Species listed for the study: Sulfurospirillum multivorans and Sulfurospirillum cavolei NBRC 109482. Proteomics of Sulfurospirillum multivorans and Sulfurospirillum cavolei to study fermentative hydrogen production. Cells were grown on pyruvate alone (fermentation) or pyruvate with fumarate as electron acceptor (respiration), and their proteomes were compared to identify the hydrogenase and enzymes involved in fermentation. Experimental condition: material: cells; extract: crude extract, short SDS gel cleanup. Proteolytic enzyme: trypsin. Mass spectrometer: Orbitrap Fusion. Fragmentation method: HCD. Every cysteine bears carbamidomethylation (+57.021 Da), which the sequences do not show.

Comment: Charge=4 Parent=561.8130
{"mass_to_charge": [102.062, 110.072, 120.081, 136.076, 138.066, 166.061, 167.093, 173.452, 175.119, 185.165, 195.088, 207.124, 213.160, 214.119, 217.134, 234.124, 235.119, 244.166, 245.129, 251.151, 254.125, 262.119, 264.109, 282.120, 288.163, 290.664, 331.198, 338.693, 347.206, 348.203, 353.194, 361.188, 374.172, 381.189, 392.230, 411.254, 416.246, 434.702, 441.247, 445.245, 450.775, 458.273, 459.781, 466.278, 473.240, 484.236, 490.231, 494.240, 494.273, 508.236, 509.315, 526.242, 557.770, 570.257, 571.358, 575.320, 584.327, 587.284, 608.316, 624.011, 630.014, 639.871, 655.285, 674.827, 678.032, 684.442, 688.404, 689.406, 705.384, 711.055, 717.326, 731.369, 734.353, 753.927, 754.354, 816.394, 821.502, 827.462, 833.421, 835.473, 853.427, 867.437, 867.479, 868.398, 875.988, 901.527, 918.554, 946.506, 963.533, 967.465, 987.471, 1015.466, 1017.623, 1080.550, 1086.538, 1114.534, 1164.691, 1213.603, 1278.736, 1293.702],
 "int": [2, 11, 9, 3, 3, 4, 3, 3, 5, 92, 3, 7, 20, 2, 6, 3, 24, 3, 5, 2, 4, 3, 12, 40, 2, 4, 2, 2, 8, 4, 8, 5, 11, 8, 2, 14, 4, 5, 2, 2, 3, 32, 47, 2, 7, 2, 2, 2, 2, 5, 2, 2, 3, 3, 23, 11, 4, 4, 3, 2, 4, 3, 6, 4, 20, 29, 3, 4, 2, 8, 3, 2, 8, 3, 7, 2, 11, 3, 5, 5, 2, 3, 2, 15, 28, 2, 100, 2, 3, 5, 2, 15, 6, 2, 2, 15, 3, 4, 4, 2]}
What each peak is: y8 (918.554), a2 (185.165), y8²⁺ (459.781), int. SGH (282.120), y4 (458.273), y6 (684.442), y15²⁺ (875.988), int. HP (235.119), y5 (571.358), y18³⁺ (678.032), b2 (213.160), y7²⁺ (411.254), int. SGH-H2O (264.109), y7 (821.502), int. PFE (374.172), H immonium (110.072), F immonium (120.081), int. PFEVNF (734.353), y19³⁺ (711.055), int. PFEV (473.240), int. HP-CO (207.124), y9 (1017.623), int. PF-CO (217.134), int. PF (245.129), int. VNF (361.188), y1 (175.119), y11 (1278.736), y15³⁺ (584.327), y16³⁺ (630.014), int. PHL (348.203), int. PFEVN (587.284), y12²⁺ (689.406), int. GH (195.088), y14²⁺ (827.462), y11²⁺ (639.871), int. NF (262.119), y8-H2O²⁺ (450.775), y10 (1164.691), y13²⁺ (753.927), int. GH-CO (167.093), b8 (867.437), int. NF-CO (234.124), b5 (494.273), y9²⁺ (509.315), int. VN (214.119), y15-NH3²⁺ (867.479), int. FEVN (490.231), int. HL (251.151), a5 (466.278), y8-NH3 (901.527), y4-NH3 (441.247), b10 (1080.550)
Assignment: LVSGHPFEVNFVPHLLPVSR, high
PTMs: none
Formula: C106H162N28O26
Intensity explained: 76%
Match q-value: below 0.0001
From protein: N-acetyl-gamma-glutamyl-phosphate reductase (argC, A0AA86DYD9)
Protein positions: 219-238
Protein's organism: Sulfurospirillum multivorans
Order not shown by the fragments: S3-G4, P17-S19
Apparently also in the isolation window: HKDNILQFLPFSPK, charge 3, m/z 561.98; its peaks: y2 (244.166), y3 (331.198), b3 (381.189), y5 (575.320), b5 (608.316), y6 (688.404), y7 (835.473), y8 (963.533)